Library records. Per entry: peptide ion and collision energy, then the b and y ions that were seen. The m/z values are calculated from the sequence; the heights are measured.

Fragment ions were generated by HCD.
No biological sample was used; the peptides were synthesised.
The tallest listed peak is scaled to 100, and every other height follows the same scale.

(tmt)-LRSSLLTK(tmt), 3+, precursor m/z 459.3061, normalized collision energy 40
250.181	21	b2^2
293.697	7	b3^2
337.213	18	b4^2
343.254	18	b1
376.276	62	y1
393.755	9	b5^2
450.297	11	b6^2
477.323	100	y2
499.355	3	b2
500.821	5	b7^2
590.407	43	y3
673.419	7	b4
703.492	7	y4
786.503	12	b5
790.524	6	y5
877.556	9	y6
899.588	9	b6
1000.635	5	b7

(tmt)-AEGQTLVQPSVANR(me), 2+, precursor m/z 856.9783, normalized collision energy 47
189.135	82	y1
301.207	66	b1
303.178	8	y2
374.215	7	y3
430.250	60	b2
487.271	39	b3
615.330	85	b4
657.368	20	y6
716.378	100	b5
785.426	17	y7
829.462	61	b6
884.495	6	y8
928.530	25	b7
1056.589	6	b8
1098.627	5	y10

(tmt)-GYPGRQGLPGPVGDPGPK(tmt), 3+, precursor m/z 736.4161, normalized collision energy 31
287.192	1	b1
314.205	3	y4^2
376.276	4	y1
450.255	4	b2
473.328	5	y2
498.290	1	y8^2
529.801	4	b8^2
575.327	8	y10^2
578.327	1	b9^2
606.838	2	b10^2
627.403	64	y4
655.364	1	b11^2
704.899	8	b12^2
724.409	3	y13^2
733.409	2	b13^2
742.430	3	y5
790.923	100	b14^2
799.451	3	y6
839.449	1	b15^2
867.960	3	b16^2
879.497	6	y16^2
961.028	1	y17^2
995.572	2	y8
1058.594	4	b8
1149.646	3	y10
1580.838	4	b14

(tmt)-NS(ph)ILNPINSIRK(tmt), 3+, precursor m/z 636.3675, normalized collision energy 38
266.692	6	y2^2
323.234	15	y3^2
344.213	91	b1
366.750	22	y4^2
376.276	72	y1
423.772	14	y5^2
480.314	2	y6^2
511.211	20	b2
528.840	100	y7^2
532.377	6	y2
585.861	76	y8^2
624.296	4	b3
642.404	80	y9^2
645.461	3	y3
698.945	87	y10^2
732.493	5	y4
737.380	16	b4
766.413	3	b11^2
846.536	15	y5
851.423	41	b5
959.620	2	y6
1056.673	17	y7
1061.559	2	b7
1170.716	7	y8
1283.800	3	y9

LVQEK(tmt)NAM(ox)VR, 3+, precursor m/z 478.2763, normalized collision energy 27
175.119	3	y1
213.160	11	b2
274.187	2	y2
341.218	2	b3
414.263	3	b5^2
421.223	2	y3
482.284	11	y6^2
492.260	3	y4
546.805	24	y7^2
606.303	9	y5
610.835	100	y8^2
660.369	15	y9^2